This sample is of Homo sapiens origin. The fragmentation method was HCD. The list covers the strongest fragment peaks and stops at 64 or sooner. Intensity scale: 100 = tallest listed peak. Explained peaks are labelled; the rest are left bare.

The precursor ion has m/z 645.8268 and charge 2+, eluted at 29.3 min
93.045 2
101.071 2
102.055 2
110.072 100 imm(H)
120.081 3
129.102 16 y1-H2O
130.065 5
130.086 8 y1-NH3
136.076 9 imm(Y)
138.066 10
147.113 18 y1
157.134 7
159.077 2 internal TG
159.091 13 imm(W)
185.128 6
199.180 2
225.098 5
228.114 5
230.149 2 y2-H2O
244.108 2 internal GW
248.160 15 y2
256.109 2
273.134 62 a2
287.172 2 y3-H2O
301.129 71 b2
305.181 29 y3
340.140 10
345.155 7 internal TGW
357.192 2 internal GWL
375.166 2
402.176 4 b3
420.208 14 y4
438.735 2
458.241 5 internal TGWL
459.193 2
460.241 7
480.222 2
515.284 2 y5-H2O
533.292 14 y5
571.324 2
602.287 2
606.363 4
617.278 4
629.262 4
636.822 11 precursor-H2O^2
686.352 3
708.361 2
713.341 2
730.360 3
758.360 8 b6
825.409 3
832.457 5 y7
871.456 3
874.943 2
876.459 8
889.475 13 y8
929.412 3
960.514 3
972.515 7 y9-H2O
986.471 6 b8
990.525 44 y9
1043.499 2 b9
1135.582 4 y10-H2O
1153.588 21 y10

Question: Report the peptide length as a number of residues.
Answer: 11 amino acid residues.

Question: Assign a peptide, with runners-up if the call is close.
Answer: HYTGWLLDGTK
Confidence: firm, 99%